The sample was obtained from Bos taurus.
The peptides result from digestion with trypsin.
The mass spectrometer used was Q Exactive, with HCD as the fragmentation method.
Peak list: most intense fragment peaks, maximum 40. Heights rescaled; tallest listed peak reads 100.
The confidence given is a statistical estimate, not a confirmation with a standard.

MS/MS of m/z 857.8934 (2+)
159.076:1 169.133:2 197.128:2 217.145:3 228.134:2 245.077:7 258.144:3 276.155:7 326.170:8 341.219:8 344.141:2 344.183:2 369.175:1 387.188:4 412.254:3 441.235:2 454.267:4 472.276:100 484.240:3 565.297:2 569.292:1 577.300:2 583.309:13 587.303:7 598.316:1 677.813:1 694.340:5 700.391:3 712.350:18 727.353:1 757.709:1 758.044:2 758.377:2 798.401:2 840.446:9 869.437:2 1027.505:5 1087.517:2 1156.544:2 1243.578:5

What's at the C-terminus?
K, lysine.

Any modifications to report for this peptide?
No modification to report.

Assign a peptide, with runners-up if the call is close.
DEVQSEGTAAEADAPPK
Confidence: 0.99

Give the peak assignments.
b2	245.077
y3	341.219
b3	344.141
y4	412.254
y6	598.316
y14-NH3++	677.813
y7	727.353
y8	798.401
y9	869.437
y11	1027.505
y12	1156.544
y13	1243.578

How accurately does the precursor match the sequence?
Calc. m/z 857.8919, error +1.7 ppm.

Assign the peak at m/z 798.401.
The identity of the m/z 798.401 peak is y8: the last 8 residues (AEADAPPK), charge 1+.

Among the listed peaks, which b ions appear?
b2 and b3.

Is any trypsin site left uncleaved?
Zero.